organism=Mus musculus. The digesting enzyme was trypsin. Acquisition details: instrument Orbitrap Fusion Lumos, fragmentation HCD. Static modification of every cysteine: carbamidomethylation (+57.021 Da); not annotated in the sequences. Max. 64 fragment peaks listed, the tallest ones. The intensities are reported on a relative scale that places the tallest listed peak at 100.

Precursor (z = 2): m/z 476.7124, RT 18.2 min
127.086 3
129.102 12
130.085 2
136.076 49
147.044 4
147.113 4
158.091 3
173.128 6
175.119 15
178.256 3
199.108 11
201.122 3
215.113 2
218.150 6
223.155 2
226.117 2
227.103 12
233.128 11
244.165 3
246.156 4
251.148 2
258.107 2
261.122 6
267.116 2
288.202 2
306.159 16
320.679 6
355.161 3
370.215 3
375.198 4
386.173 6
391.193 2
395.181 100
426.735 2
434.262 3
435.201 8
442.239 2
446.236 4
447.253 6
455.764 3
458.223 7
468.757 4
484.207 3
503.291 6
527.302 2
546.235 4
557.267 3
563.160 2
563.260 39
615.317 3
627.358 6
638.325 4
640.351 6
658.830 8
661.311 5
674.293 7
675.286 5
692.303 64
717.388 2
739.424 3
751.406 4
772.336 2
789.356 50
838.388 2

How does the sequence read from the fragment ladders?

Precursor (2+) at m/z 476.7124: neutral mass 951.410 Da.

Here is the y series, read from the C-terminus and starting from water plus a proton (19.018):
y1 175.119: +156.101 = R
y2 306.159: +131.040 = M
y3 435.201: +129.042 = E
y4 563.260: +128.059 = Q
y5 692.303: +129.043 = E
y6 789.356: +97.053 = P
The last y ion falls 163.06 short of MH+, which corresponds to Y

The matching sequence is YPEQEMR, which has a calculated mass of 951.412 Da.

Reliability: very high, 99%
Identified fragments:
395.181,y6++
692.303,y5
789.356,y6
136.076,imm Y
563.260,y4
306.159,y2
175.119,y1
227.103,PE internal
199.108,PE-CO internal
233.128,a2
435.201,y3
674.293,y5-H2O
386.173,y6-H2O++
261.122,b2
546.235,y4-NH3
158.091,y1-NH3
355.161,PEQ internal
772.336,y6-NH3
258.107,EQ internal